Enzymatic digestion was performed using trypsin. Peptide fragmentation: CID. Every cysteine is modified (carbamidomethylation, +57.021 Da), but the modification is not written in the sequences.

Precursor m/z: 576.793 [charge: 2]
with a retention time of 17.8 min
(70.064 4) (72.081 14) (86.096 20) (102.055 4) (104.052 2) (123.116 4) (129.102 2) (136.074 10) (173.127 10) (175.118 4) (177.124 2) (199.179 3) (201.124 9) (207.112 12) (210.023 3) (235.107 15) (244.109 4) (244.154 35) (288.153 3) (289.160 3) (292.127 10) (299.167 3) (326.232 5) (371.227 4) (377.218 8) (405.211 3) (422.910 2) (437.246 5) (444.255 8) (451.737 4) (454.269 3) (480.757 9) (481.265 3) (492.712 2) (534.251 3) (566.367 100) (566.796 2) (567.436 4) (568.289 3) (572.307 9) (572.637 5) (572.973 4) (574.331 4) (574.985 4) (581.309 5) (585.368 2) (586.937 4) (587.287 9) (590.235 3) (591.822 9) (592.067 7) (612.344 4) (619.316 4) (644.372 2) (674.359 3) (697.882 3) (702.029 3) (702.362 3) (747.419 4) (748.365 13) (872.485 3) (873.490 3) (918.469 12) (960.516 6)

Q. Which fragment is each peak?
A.
m/z 175.118: y(1)+
m/z 619.316: y(5)+
m/z 748.365: y(6)+
m/z 918.469: y(8)+
m/z 235.107: b(2)+
m/z 292.127: b(3)+
m/z 405.211: b(4)+
m/z 534.251: b(5)+
m/z 207.112: a(2)+
m/z 377.218: a(4)+
m/z 86.096: imm L/I
m/z 102.055: imm E
m/z 104.052: imm M
m/z 136.074: imm Y

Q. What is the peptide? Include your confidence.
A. YAGIEEAMLR, probability 0.95

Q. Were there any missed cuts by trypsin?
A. Count: 0.